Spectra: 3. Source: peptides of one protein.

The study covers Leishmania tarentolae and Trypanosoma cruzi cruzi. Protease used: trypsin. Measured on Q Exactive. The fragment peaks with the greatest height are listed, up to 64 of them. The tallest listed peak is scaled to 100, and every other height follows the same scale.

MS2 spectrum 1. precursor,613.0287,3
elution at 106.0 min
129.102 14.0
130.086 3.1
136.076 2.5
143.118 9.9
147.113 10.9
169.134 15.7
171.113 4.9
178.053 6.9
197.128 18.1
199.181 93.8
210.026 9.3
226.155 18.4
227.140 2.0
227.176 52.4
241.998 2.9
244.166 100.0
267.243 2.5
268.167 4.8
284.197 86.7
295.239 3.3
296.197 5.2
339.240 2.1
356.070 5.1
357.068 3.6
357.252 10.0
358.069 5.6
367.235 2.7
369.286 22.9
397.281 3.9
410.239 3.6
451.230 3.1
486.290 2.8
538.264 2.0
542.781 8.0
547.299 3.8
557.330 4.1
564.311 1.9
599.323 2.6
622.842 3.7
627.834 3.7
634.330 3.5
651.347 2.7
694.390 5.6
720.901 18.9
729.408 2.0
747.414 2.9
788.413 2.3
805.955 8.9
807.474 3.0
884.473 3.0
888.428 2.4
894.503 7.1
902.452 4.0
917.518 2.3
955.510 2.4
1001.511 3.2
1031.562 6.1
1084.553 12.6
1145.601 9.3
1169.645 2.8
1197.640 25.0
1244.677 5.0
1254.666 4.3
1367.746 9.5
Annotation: y1 +K 147.11, y2 +P 244.17, y3 +I 357.25, y4 +E 486.29, y5 +A 557.33, y6 +H 694.39, y7 +I 807.47, y8 +S 894.50, y9 +H 1031.56, y10 +N 1145.60, y11 +V 1244.68, y11 2+ 622.84, y13 2+ +PV 720.90, y15 2+ +GL 805.96, b2 +LL 227.18, b3 +G 284.20, b4 +L 397.28, y1-H2O 129.10, y1-NH3 130.09, y2-H2O 226.16, y2-NH3 227.14, y3-H2O 339.24, a2 199.18, a4 369.29, internal-LG-CO 143.12, internal-PV-CO 169.13, internal-LG 171.11, internal-PV 197.13, internal-GLP 268.17, internal-PVV 296.20, internal-GLPV 367.24, internal-PVVN 410.24, internal-IHAE 451.23, internal-PVVNH 547.30, internal-PVVNHS 634.33
Peptide call: LLGLPVVNHSIHAEIPK
How sure: 0.99

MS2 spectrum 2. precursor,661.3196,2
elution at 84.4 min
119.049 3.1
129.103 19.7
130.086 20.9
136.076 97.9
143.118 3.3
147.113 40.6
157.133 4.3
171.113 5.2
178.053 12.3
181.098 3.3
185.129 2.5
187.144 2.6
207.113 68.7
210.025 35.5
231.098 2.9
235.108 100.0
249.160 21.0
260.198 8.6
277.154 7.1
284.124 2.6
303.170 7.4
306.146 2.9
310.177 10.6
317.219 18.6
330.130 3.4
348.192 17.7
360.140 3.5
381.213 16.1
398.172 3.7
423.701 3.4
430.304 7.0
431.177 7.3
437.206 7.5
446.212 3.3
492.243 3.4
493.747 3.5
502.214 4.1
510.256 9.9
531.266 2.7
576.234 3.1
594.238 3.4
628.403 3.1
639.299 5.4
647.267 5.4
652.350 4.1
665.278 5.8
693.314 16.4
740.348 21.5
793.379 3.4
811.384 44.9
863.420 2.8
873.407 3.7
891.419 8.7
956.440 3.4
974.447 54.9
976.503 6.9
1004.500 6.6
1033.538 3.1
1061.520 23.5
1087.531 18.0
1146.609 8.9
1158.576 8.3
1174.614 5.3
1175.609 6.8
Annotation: y1 +K 147.11, y2 +Y 310.18, y3 +A 381.21, y4 +E 510.26, y5 +E 639.30, y6 +T 740.35, y7 +A 811.38, y8 +Y 974.45, y9 +I 1087.53, y10 +A 1158.58, b2 +YA 235.11, b3 +I 348.19, y1-H2O 129.10, y1-NH3 130.09, y4-H2O 492.24, y7-H2O 793.38, y8-H2O 956.44, a2 207.11, internal-AI-CO 157.13, internal-AI 185.13, internal-TE 231.10, internal-IY-CO 249.16, internal-IY 277.15, internal-EEA 330.13, internal-TEE 360.14, internal-ATEE 431.18, Imm-Y 136.08
Peptide call: YAIYATEEAYK
How sure: 0.99
Likely co-fragmented peptide: RMGFSNPTLGIK, charge 2, m/z 660.86; its peaks: y2 260.20, y3 317.22, y4 430.30, y6 628.40, b6 693.31, b8 891.42, b9 1004.50, b10 1061.52

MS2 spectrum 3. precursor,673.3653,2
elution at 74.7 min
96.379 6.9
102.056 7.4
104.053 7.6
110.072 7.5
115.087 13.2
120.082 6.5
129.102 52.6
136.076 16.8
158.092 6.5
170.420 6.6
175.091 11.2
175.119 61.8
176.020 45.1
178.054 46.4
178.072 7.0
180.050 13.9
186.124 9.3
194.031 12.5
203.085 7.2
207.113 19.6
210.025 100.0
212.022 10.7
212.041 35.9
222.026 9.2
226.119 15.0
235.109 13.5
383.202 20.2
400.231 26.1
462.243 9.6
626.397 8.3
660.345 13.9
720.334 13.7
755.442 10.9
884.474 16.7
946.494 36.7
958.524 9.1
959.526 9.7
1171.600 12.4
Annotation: y1 +R 175.12, y3 +PQ 400.23, y5 +LL 626.40, y6 +E 755.44, y7 +E 884.47, b2 +SF 235.11, b4 +AR 462.24, b6 +EE 720.33, b8 +LL 946.49, b10 +PQ 1171.60, y1-NH3 158.09, y3-NH3 383.20, a2 207.11, Imm-E 102.06, Imm-F 120.08
Peptide call: SFAREELLPQR
How sure: 0.99

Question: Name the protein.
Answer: Ribosomal protein L9 domain-containing protein (LtaPh_0802300, A0A640K9C0, Leishmania tarentolae).

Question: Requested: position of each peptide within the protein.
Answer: SFAREELLPQR (142-152), YAIYATEEAYK (153-163), LLGLPVVNHSIHAEIPK (164-180).

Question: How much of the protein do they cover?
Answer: The sequence coverage is 39 of 262 residues, equal to 15%.